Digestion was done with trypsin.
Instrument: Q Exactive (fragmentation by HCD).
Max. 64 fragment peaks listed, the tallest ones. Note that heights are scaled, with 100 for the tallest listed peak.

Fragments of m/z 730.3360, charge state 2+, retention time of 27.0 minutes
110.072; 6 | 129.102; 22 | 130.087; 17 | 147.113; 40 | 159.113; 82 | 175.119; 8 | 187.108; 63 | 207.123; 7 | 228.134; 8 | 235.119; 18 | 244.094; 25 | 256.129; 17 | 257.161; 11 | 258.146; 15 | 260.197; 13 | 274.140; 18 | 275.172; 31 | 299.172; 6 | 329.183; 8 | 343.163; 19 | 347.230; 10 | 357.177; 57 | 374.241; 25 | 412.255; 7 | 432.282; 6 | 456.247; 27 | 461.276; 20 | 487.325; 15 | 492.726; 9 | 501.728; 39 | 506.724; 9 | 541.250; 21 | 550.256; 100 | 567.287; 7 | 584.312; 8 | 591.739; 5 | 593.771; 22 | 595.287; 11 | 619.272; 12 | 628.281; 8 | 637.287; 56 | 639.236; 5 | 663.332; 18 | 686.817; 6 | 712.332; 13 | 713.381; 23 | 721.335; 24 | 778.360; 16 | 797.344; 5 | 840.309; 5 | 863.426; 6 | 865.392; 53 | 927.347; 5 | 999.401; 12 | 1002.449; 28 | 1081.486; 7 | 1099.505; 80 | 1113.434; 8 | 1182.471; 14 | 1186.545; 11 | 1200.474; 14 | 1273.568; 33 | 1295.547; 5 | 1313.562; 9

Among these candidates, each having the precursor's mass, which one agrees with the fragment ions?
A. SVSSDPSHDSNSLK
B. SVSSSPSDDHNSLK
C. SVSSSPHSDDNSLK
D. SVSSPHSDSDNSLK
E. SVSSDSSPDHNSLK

SVSSPHSDSDNSLK, option D.

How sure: confident
Ion assignments: 110.072 = imm H, 129.102 = y(1)-H2O, 130.087 = y(1)-NH3, 147.113 = y(1), 159.113 = a(2), 187.108 = b(2), 207.123 = internal-PH-CO, 235.119 = internal-PH, 256.129 = b(3)-H2O, 260.197 = y(2), 274.140 = b(3), 343.163 = b(4)-H2O, 347.230 = y(3), 461.276 = y(4), 492.726 = y(9)-H2O²⁺, 501.728 = y(9)²⁺, 541.250 = y(10)-H2O²⁺, 550.256 = y(10)²⁺, 567.287 = a(6), 591.739 = b(12)-H2O²⁺, 593.771 = y(11)²⁺, 595.287 = b(6), 628.281 = y(12)-H2O²⁺, 637.287 = y(12)²⁺, 639.236 = internal-PHSDSD, 663.332 = y(6), 686.817 = y(13)²⁺, 721.335 = prec-H2O²⁺, 778.360 = y(7), 797.344 = b(8), 865.392 = y(8), 999.401 = b(10), 1002.449 = y(9), 1081.486 = y(10)-H2O, 1099.505 = y(10), 1182.471 = b(12)-H2O, 1186.545 = y(11), 1200.474 = b(12), 1273.568 = y(12), 1295.547 = b(13)-H2O, 1313.562 = b(13)